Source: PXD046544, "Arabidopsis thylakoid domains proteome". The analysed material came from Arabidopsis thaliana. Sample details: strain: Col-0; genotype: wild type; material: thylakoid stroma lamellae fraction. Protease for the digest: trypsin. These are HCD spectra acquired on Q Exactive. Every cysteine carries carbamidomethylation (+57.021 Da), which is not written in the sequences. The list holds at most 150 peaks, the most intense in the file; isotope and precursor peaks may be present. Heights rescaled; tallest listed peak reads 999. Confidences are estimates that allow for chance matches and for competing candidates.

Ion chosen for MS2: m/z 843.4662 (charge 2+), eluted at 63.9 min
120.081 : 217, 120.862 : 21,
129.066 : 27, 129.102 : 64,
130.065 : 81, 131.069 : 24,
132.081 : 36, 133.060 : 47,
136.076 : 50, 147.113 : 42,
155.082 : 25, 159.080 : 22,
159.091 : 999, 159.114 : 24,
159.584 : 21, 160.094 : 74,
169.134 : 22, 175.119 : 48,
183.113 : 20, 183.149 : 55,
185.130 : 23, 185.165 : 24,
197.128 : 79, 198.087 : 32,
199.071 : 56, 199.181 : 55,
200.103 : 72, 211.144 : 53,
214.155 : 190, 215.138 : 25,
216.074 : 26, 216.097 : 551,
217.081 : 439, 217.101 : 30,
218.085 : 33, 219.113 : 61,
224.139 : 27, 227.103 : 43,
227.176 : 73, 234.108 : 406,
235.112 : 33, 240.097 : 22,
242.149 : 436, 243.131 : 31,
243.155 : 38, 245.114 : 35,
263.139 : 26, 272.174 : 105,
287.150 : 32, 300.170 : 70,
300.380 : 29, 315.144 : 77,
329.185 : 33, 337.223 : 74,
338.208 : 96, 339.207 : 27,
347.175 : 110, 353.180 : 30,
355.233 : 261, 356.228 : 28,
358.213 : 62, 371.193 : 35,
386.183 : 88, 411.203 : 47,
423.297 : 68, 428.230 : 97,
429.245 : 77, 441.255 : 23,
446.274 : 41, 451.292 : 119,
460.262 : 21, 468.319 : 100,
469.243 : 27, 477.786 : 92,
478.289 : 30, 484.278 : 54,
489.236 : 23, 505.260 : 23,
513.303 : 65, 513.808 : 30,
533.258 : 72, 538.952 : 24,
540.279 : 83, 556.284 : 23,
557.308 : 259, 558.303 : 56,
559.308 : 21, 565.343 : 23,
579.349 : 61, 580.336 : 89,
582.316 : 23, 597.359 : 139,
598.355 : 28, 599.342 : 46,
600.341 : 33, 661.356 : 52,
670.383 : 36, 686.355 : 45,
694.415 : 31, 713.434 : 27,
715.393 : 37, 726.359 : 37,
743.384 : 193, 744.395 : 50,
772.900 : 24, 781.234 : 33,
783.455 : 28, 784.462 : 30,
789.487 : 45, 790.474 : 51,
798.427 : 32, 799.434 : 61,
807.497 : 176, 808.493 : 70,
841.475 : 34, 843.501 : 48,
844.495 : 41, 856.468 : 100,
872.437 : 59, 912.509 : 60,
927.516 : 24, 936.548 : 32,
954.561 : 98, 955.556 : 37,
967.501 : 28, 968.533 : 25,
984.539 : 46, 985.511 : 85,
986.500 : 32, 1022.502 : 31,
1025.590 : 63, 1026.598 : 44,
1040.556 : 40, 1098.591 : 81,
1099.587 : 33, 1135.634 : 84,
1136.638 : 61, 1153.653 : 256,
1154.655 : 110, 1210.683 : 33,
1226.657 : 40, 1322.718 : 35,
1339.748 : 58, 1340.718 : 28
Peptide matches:
  QILIEPIFAQWIQS 99%
Formula: C81H124N18O21 | Precursor error: -0.6 ppm | Cleavages seen: 11 of 13 | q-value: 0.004 | Residues the ladder does not order: Q1-I2, Q13-S14
Interpreted peaks: 234.108 = y2; 242.149 = b2; 355.233 = b3; 468.319 = b4; 597.359 = b5; 694.415 = b6; 807.497 = b7; 954.561 = b8; 1025.590 = b9; 1153.653 = b10; 1339.748 = b11; 216.097 = y2-H2O; 217.081 = y2-NH3; 329.185 = y3-H2O; 224.139 = b2-H2O; 337.223 = b3-H2O; 338.208 = b3-NH3; 451.292 = b4-NH3; 579.349 = b5-H2O; 580.336 = b5-NH3; 789.487 = b7-H2O; 790.474 = b7-NH3; 936.548 = b8-H2O; 1135.634 = b10-H2O; 1322.718 = b11-NH3; 214.155 = a2; 183.149 = int(PI-CO); 199.181 = int(IL-CO); 200.103 = int(AQ); 211.144 = int(PI); 215.138 = int(IE-CO); 219.113 = int(FA); 227.103 = int(EP); 227.176 = int(IL); 243.131 = int(IE); 272.174 = int(WI-CO); 287.150 = int(QW-CO); 300.170 = int(WI); 315.144 = int(QW); 358.213 = int(PIF); 386.183 = int(AQW); 428.230 = int(QWI); 556.284 = int(QWIQ); 557.308 = int(PIFAQ); 743.384 = int(PIFAQW); 120.081 = F immonium; 159.091 = W immonium; 160.094 = W immonium iso1; 217.101 = y2-H2O iso1; 218.085 = y2-NH3 iso1; 235.112 = y2 iso1; 243.155 = b2 iso1; 808.493 = b7 iso1; 955.556 = b8 iso1; 1026.598 = b9 iso1; 1136.638 = b10-H2O iso1; 1154.655 = b10 iso1